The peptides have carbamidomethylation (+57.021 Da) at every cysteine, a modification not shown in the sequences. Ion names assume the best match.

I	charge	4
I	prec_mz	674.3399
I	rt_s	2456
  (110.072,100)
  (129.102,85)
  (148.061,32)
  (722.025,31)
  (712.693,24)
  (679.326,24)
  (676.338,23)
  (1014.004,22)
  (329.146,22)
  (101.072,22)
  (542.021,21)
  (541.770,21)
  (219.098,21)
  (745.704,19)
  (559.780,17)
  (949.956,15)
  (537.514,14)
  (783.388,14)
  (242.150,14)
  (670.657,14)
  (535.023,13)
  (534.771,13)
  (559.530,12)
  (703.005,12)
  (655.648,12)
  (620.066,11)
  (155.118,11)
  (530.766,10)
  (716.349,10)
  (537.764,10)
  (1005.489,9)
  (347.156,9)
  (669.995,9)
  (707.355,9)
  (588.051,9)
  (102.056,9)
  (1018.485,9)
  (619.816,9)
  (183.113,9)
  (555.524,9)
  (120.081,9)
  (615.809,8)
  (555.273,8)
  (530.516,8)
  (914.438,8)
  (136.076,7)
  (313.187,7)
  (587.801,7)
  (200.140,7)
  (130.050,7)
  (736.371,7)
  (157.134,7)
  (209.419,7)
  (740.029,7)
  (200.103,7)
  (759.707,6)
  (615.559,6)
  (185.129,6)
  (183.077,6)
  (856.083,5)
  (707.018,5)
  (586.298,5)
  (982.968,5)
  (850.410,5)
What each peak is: 148.061 = y1 +E; 219.098 = y2 +A; 347.156 = y3 +Q; 856.083 = y23(3+); 200.140 = b2 +KA; 586.298 = b11(2+); 1014.004 = b18(2+); 676.338 = b18(3+); 722.025 = b19(3+) +H; 745.704 = b20(3+) +A; 130.050 = y1-H2O; 329.146 = y3-H2O; 183.113 = b2-NH3; 1005.489 = b18-NH3(2+); 313.187 = int ALQ; 101.072 = immonium Q; 102.056 = immonium E; 110.072 = immonium H
Peptide call: KAALDAQRMADELRAEQEHALQAE, 90%
Precursor error: +4.2 ppm | Share of listed intensity explained: 39% | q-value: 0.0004 | Observed mass: 2693.330 Da

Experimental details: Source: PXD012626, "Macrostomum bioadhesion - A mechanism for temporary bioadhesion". Origin (species): Macrostomum lignano. The sample: strain: DV1; material: tail tissue; extract: deglycosylated. The digest was prepared with Lys-N. Fragmentation by HCD; spectra measured on Q Exactive.